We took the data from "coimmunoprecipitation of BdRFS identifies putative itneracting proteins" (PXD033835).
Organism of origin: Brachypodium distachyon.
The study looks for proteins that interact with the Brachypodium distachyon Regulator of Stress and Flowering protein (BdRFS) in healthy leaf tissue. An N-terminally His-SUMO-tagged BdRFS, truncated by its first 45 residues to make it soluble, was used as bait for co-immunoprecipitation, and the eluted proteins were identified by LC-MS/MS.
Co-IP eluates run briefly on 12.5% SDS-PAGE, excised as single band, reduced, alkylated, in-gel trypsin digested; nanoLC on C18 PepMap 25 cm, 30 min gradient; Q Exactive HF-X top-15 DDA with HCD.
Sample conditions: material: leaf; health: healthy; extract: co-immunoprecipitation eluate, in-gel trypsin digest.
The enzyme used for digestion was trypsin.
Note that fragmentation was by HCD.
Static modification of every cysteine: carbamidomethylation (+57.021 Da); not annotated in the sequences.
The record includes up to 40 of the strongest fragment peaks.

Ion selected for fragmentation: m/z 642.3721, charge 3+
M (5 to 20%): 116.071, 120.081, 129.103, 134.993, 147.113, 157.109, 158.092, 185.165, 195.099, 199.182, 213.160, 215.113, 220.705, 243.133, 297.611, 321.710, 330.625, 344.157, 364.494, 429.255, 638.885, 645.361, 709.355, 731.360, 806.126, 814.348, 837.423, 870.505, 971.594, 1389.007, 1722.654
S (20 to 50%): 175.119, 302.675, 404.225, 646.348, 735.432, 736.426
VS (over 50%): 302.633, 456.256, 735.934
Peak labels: y1-H2O = 157.109, y1-NH3 = 158.092, y1 = 175.119, y2-NH3 = 215.113, y4 = 404.225, b4 = 456.256, y6 = 646.348, y14^2 = 735.432, y14^2 M+1 = 735.934, y9 = 971.594
Candidate: RLADAGVRDVLILEATGR (prob. 90%)
Chemical formula: C82H145N27O26
Calculated mass: 1924.0854 Da
Error: +4.7 ppm
Matched intensity: 46%
Bonds covered: 5 of 17
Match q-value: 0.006
Protein's organism: Brachypodium distachyon
Neutral mass: 1924.094 Da